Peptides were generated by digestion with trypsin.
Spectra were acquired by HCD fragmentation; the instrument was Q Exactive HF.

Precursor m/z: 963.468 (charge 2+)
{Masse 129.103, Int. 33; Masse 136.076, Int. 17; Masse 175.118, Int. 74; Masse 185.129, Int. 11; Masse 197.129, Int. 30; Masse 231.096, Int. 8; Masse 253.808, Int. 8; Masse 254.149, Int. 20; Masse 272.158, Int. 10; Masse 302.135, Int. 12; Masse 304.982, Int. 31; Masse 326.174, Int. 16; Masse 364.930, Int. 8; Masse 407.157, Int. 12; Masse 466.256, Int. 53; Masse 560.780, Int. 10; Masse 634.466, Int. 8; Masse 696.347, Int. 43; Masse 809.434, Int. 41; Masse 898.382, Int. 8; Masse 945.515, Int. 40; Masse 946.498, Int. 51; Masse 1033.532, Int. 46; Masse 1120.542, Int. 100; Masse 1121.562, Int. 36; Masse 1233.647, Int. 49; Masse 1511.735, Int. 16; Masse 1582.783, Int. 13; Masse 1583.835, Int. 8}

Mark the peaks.
175.12	y1
466.26	y4
696.35	y6
809.43	y7
946.50	y8
1033.53	y9
1120.54	y10
560.78	y10++
1233.65	y11
1511.74	y13
1582.78	y14
197.13	b2-H2O
326.17	b3-H2O
302.14	int. TEA
136.08	imm(Y)

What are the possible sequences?
- LTEADYLSSHLTEGPHR 99%

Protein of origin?
Tudor-interacting repair regulator protein (Nudt16l1, Q8VHN8), residues 91 to 107.

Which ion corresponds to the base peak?
Peak at m/z 1120.542, assigned y10: the last 10 residues (SSHLTEGPHR), charge 1+.

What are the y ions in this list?
y1, y4, y6, y7, y8, y9, y10, y11, y13 and y14.

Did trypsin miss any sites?
No.